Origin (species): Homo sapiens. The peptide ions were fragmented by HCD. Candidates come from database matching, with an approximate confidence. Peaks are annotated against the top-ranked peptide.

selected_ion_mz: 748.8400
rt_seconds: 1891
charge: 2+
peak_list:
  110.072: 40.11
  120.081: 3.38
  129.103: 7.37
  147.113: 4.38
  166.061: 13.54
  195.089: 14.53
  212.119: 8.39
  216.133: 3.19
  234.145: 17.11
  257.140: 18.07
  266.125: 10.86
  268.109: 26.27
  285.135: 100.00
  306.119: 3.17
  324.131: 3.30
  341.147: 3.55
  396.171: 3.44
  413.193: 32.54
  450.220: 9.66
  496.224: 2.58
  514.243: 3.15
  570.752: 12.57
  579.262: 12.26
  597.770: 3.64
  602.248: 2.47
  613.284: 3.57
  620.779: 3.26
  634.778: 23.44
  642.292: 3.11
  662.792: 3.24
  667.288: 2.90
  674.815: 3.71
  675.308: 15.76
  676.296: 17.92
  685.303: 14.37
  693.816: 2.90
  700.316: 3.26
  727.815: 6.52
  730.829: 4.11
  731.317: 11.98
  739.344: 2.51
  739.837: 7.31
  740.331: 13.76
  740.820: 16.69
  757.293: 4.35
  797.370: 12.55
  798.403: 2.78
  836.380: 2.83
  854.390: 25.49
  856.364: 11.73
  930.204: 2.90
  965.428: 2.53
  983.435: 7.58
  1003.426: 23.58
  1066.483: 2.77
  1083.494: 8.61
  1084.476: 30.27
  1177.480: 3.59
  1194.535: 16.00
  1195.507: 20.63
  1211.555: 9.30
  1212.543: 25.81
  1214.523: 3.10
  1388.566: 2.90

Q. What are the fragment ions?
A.
147.113	y1
234.145	y2
450.220	y4
613.284	y5
854.390	y8
983.435	y9
1084.476	y10
1212.543	y11
675.308	y12++
285.135	b2
413.193	b3
514.243	b4
129.103	y1-H2O
216.133	y2-H2O
836.380	y8-H2O
965.428	y9-H2O
1066.483	y10-H2O
1194.535	y11-H2O
1195.507	y11-NH3
597.770	y11-H2O++
396.171	b3-NH3
257.140	a2
739.837	precursor-H2O++
740.331	precursor-NH3++
266.125	int HQ
110.072	immonium H
120.081	immonium F

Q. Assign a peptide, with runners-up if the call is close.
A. FHQTQ(deam)GPSYSESK
ID confidence: 0.99
Alternatives: none close